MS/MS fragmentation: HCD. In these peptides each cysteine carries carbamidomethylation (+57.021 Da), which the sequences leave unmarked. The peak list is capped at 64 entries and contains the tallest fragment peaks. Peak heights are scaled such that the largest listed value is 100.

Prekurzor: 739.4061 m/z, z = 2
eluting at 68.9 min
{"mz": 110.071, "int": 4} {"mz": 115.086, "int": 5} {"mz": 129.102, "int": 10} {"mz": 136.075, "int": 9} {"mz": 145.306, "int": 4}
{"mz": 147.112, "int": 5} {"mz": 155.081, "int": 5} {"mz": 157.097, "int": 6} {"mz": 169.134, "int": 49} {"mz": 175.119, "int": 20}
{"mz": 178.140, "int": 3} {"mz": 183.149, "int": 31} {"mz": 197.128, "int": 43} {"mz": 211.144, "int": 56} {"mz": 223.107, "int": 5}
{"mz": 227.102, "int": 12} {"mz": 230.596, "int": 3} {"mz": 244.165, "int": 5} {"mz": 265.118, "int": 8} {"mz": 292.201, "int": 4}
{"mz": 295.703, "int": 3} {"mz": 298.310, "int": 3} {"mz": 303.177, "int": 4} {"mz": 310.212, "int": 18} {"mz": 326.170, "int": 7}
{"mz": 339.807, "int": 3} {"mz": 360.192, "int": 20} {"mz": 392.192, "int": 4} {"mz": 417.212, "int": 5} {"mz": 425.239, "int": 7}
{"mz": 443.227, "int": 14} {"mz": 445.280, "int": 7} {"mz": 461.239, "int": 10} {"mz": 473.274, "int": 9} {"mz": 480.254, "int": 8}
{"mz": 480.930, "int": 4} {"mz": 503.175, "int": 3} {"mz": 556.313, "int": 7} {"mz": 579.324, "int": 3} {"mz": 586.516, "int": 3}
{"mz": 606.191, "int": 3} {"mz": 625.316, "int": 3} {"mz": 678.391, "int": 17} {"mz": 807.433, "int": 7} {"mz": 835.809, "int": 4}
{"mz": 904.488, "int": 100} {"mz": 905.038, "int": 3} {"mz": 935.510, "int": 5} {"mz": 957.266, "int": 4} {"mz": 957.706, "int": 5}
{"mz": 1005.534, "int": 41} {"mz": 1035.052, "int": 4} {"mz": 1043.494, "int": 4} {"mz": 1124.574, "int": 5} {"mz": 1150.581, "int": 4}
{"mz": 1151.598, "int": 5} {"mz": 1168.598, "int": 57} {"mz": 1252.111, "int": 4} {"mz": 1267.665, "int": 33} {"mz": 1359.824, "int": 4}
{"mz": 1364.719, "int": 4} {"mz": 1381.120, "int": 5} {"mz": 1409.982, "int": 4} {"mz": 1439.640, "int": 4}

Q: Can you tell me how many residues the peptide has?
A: A total of 13 residues.

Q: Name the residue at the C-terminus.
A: Arginine, i.e. R.

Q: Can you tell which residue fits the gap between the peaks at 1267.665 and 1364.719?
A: Observed difference: 97.054. Matching residue: proline (P). Residue mass: 97.053.

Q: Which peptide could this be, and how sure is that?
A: LPVYTPEVVAAYR
Conf.: near certain
Other possibilities: n/a

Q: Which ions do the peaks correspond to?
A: y8+ at 904.49; y10+ at 1168.60; b2+ at 211.14; int PV-CO at 169.13; int PV at 197.13; y9+ at 1005.53; y11+ at 1267.67; a2+ at 183.15; int PVY at 360.19; y1+ at 175.12; b3+ at 310.21; y6+ at 678.39; int PE at 227.10; int PVYT at 461.24; Y immonium at 136.08; b4+ at 473.27; int YT at 265.12; y4+ at 480.25; int PEV at 326.17; int PEVV at 425.24; y7+ at 807.43; a4+ at 445.28; b5-H2O+ at 556.31; y12+ at 1364.72; b3-H2O+ at 292.20; y10-H2O+ at 1150.58; y3-NH3+ at 392.19; y5+ at 579.32

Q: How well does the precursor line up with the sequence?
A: The deviation from the calculated m/z of 739.4061 is 0.0 ppm.

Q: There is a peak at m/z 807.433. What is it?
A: Assignment for m/z 807.433: y7+, i.e. the last 7 residues (EVVAAYR), charge 1+.